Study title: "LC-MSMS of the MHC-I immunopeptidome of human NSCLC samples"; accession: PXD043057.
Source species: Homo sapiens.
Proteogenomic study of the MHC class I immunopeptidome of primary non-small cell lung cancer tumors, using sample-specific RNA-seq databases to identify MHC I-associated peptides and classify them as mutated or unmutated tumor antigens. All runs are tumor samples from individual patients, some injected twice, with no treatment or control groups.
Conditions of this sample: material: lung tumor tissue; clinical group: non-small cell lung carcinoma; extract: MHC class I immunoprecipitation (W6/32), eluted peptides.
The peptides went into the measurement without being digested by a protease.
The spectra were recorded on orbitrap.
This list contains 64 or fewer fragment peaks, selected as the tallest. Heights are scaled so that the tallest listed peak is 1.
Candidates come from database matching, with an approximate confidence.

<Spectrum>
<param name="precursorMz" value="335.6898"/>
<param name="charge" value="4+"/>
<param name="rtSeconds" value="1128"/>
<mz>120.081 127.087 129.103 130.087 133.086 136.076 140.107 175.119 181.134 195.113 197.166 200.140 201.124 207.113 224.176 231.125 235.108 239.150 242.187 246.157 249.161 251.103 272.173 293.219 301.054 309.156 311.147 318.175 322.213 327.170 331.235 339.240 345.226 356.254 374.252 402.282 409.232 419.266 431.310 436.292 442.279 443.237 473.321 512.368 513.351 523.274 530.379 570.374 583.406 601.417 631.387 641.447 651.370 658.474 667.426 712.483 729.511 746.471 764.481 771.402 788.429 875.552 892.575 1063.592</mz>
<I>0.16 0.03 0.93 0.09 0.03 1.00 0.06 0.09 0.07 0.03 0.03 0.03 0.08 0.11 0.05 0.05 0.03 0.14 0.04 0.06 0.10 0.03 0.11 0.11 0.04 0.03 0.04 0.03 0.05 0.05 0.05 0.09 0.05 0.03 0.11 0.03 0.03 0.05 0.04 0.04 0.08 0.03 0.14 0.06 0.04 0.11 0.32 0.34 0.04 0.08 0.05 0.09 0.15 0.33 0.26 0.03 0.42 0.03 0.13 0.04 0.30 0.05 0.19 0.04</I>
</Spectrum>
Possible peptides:
#1 YLFKHKNHPR (99%)
Chemical formula: C63H94N20O13; Theoretical neutral mass: 1338.7309 Da; Error: -0.6 ppm; Explained intensity: 28%; Bonds covered: 7 of 9; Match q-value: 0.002; Protein match: Neuroendocrine convertase 1 (PCSK1, P29120); Position in protein: 68-77; Order taken from the database: Y1-L2, F3-K4
Ions assigned: 120.081 Imm-F, 136.076 Imm-Y, 175.119 y1, 249.161 a2, 272.173 y2, 409.232 y3, 523.274 y4, 651.370 y5, 771.402 y6-NH3, 788.429 y6, 1063.592 y8